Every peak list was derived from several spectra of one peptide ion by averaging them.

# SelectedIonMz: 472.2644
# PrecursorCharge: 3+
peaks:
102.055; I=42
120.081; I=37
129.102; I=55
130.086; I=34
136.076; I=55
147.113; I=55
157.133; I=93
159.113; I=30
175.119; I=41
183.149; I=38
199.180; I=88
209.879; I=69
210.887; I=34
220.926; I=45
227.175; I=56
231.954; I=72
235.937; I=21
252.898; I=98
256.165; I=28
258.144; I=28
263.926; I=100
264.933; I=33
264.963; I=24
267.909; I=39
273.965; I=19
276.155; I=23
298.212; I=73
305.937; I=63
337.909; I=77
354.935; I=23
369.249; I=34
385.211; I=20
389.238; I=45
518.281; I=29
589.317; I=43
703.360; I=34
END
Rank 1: ILALAETNAELEK
ID confidence: confident, 99%
Lower-ranked matches: none in contention
Modified residues: none | Molecular formula: C62H107N15O22 | Share of listed intensity explained: 40% | Organism: Escherichia coli
Ion assignments: 102.055 = immonium E | 129.102 = y1-H2O | 130.086 = y1-NH3 | 147.113 = y1 | 199.180 = a2 | 227.175 = b2 | 256.165 = internal ALA | 258.144 = y2-H2O | 276.155 = y2 | 298.212 = b3 | 369.249 = internal LALA | 385.211 = internal ALAE | 389.238 = y3 | 518.281 = y4 | 589.317 = y5 | 703.360 = y6

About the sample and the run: The sample was sourced from Escherichia coli. Fragmentation | HCD.